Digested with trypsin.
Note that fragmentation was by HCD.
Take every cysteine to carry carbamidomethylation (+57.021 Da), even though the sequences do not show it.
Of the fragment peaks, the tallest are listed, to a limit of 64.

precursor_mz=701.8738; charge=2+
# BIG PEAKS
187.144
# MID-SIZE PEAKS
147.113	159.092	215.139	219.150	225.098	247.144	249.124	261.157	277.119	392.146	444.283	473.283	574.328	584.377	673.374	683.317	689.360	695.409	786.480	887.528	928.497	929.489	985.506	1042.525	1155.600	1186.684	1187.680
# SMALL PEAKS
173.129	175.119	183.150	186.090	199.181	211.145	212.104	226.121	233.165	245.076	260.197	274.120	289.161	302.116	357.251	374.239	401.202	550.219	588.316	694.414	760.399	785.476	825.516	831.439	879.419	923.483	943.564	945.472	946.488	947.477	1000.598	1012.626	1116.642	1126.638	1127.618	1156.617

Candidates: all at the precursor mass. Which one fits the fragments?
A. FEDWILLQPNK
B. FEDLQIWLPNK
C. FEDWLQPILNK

Choose C, FEDWLQPILNK.

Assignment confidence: 0.99
Peak assignments: [(147.11, "y1"), (261.16, "y2"), (374.24, "y3"), (584.38, "y5"), (825.52, "y7"), (1126.64, "y9"), (277.12, "b2"), (392.15, "b3"), (695.41, "y6-NH3"), (249.12, "a2"), (159.09, "imm. W")]
Likely interfering peptide: FVLGGPAADAGLTGR, charge 2, m/z 701.38; its peaks: y1 175.12, b2 247.14, y6 574.33, y7 689.36, y8 760.40, y9 831.44, y11 985.51, y12 1042.53